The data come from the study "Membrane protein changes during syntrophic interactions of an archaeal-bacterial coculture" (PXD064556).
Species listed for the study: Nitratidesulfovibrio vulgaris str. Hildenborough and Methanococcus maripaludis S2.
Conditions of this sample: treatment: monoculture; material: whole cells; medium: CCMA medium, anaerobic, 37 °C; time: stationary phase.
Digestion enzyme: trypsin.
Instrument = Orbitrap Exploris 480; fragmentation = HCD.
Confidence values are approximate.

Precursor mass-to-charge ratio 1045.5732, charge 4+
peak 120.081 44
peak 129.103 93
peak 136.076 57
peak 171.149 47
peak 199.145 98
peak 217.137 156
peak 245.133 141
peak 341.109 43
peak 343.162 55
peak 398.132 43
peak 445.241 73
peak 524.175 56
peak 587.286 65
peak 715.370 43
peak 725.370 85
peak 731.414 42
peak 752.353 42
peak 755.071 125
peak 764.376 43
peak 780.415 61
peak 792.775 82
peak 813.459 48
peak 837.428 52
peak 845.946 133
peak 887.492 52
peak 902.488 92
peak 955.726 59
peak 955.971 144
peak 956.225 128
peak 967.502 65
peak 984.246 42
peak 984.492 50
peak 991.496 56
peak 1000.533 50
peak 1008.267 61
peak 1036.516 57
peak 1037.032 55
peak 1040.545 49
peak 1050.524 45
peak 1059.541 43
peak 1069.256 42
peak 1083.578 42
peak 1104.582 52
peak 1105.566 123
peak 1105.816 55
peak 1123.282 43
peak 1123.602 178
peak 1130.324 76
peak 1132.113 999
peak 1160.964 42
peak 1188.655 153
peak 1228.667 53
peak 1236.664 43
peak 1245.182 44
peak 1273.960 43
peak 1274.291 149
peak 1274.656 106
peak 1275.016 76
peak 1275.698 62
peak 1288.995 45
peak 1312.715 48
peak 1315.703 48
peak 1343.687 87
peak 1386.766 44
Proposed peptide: MIINDLLYSEKEIQILPSGNSAIHIASEIVSKLNPNSK 90%
Mods: none
Calculated mass: 4178.2297 Da
Taxon: Methanococcus maripaludis
Measured neutral mass: 4178.264 Da
Order not shown by the fragments: M1-I2, Y8-E12, I13-Q14, S18-I25, E28-V30, S31-N34, P35-K38
Fragment assignments:
* 129.103 = y1-H2O
* 136.076 = imm(Y)
* 217.137 = a2
* 245.133 = b2
* 343.162 = IND internal
* 445.241 = y4
* 587.286 = b5
* 725.370 = b12(2+)
* 755.071 = y22(3+)
* 792.775 = y23(3+)
* 813.459 = b7
* 837.428 = b14-NH3(2+)
* 845.946 = b14(2+)
* 887.492 = y8
* 902.488 = b15(2+)
* 1083.578 = y21(2+)
* 1123.602 = y22-NH3(2+)
* 1132.113 = y22(2+)
* 1188.655 = y23(2+)
* 1228.667 = y11
* 1236.664 = y34(3+)
* 1245.182 = y24(2+)
* 1274.656 = y35(3+)
* 1315.703 = y12
* 1386.766 = y13